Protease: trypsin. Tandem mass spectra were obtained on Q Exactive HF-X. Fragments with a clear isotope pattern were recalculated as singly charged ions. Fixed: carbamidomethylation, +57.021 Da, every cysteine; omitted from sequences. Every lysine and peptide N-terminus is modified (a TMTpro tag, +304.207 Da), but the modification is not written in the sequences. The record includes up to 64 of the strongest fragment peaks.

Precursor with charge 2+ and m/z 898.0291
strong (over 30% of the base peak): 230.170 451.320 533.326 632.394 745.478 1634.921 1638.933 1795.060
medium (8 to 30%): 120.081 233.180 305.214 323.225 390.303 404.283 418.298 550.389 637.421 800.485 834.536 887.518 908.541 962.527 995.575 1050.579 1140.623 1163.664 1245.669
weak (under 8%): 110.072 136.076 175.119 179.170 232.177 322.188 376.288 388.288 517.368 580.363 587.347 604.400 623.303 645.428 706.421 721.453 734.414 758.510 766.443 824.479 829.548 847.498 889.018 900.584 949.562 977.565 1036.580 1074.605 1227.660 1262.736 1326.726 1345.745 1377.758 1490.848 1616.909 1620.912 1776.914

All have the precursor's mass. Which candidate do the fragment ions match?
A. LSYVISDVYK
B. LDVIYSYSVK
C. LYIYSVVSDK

LDVIYSYSVK, candidate B. How many b and y ions match? 3 for A, 16 for B and 3 for C.

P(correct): 0.99
Interpreted peaks: 451.32 (y1), 550.39 (y2), 637.42 (y3), 800.49 (y4), 887.52 (y5), 1050.58 (y6), 1163.66 (y7), 1262.74 (y8), 1377.76 (y9), 418.30 (b1), 533.33 (b2), 632.39 (b3), 745.48 (b4), 908.54 (b5), 995.58 (b6), 1245.67 (b8), 977.57 (b6-H2O), 1140.62 (b7-H2O), 1227.66 (b8-H2O), 1326.73 (b9-H2O), 390.30 (a1), 604.40 (a3), 889.02 (precursor-H2O++), 1795.06 (precursor), 136.08 (imm. Y), 305.21 (cleaved tag)